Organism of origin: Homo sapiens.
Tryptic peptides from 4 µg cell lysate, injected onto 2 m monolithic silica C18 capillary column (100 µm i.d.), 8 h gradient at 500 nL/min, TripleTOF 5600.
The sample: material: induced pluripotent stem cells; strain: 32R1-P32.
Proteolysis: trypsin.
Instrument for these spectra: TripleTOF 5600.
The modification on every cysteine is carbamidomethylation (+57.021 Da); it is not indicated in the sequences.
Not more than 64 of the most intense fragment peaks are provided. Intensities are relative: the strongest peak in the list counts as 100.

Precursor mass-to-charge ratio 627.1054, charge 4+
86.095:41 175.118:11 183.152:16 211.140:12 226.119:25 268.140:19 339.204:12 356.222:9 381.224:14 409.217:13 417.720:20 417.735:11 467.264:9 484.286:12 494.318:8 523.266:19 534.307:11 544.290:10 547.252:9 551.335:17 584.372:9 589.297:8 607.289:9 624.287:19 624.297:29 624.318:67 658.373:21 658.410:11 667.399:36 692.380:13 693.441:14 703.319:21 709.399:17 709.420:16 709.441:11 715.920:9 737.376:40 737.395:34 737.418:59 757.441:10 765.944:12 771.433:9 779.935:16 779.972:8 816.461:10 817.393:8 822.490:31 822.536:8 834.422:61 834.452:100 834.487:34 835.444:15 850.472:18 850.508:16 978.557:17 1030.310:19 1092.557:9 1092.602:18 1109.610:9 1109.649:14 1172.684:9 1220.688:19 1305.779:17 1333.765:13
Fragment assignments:
m/z 175.118: y1 +R
m/z 409.217: y3 +FS
m/z 523.266: y4 +N
m/z 624.318: y5 +T
m/z 737.395: y6 +I
m/z 834.452: y7 +P
m/z 417.720: y7++
m/z 268.140: b2 +[-17.0265]-QR
m/z 381.224: b3 +L
m/z 494.318: b4 +L
m/z 551.335: b5 +G
m/z 737.418: b6 +W
m/z 850.508: b7 +I
m/z 978.557: b8 +Q
m/z 1092.602: b9 +N
m/z 1220.688: b10 +K
m/z 1333.765: b11 +L
m/z 667.399: b11++
m/z 715.920: b12++ +P
m/z 779.935: b13++ +Q
m/z 607.289: y5-NH3
m/z 534.307: b5-NH3
m/z 658.373: b11-H2O++
m/z 771.433: b13-NH3++
m/z 709.420: a6
m/z 1305.779: a11
m/z 226.119: internal-PQ
m/z 339.204: internal-LPQ
m/z 86.095: immonium L/I
Best hit: [-17.0265]-QRLLGWIQNKLPQLPITNFSR
Reliability: 99%
Mods: cyclisation to pyroglutamate on the N-terminus; Molecular formula: C116H185N33O29; Precursor error: -3.6 ppm; Protein match: Filamin-A (FLNA, P21333); Residues: 170-190; Stretches of unproven order: Q1-R2, F19-S20